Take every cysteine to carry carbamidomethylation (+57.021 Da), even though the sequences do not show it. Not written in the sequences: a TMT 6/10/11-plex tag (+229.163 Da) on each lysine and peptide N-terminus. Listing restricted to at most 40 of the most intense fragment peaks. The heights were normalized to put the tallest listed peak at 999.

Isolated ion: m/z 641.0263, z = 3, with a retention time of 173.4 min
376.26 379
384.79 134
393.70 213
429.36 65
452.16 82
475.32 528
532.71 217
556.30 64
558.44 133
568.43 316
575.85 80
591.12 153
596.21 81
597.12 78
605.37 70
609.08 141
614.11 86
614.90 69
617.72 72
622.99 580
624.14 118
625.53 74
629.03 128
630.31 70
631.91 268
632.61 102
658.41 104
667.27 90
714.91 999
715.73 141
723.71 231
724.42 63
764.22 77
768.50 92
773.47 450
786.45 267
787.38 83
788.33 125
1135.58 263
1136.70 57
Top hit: TEDNVFEAPTLVK
Confidence: 90%
Mods: only the fixed ones
Elemental formula: C81[13C]8H143N17[15N]2O27
Monoisotopic mass: 1920.0610 Da
Share of listed intensity explained: 63%
Cleavages seen: 6 of 12
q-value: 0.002
Source protein: CD166 antigen (Alcam, O35112)
Peak identities: y1 at 376.26 | y5²⁺ at 393.70 | y6²⁺ at 429.36 | y2 at 475.32 | b7²⁺ at 532.71 | y8-H2O²⁺ at 558.44 | b8²⁺ at 568.43 | b10-H2O²⁺ at 658.41 | b10²⁺ at 667.27 | b11-H2O²⁺ at 714.91 | b11²⁺ at 723.71 | y5-H2O at 768.50 | b12²⁺ at 773.47 | y5 at 786.45 | y5 M+1 at 787.38 | b5 at 788.33 | b8 at 1135.58 | b8 M+1 at 1136.70

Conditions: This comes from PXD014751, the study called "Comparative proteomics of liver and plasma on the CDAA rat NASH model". Sample origin: Rattus norvegicus. Rats were fed a choline-deficient L-amino acid-defined (CDAA) diet with cholesterol to induce NASH or a choline-supplemented (CSAA) control diet, and liver and plasma were profiled by TMT proteomics at 12 weeks to find fibrosis-predictive plasma biomarkers. Healthy and diseased animals were distributed equally across TMT plexes, and the results were integrated with liver RNA-Seq and histology. Protease used: trypsin. Instrument and fragmentation method: Orbitrap Fusion Lumos, CID. Expect fragment mass errors of up to 0.5 m/z.